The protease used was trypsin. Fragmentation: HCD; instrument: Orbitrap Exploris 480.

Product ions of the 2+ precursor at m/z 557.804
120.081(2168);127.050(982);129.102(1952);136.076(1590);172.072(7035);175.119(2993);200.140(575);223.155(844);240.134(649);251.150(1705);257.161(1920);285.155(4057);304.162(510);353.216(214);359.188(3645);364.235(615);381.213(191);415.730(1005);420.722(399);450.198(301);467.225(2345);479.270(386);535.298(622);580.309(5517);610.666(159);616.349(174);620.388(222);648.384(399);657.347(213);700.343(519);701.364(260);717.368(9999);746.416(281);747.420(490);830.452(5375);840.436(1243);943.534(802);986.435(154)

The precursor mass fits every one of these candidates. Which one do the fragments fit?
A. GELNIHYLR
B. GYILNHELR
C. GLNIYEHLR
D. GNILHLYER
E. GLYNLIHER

The answer is D.

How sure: confident
What each peak is:
175.119	y1
304.162	y2
467.225	y3
580.309	y4
717.368	y5
359.188	y5 2+
830.452	y6
415.730	y6 2+
943.534	y7
172.072	b2
285.155	b3
535.298	b5
648.384	b6
450.198	y3-NH3
700.343	y5-NH3
381.213	b4-NH3
257.161	a3
620.388	a6
223.155	int(LH-CO)
251.150	int(LH)
364.235	int(ILH)
136.076	imm Y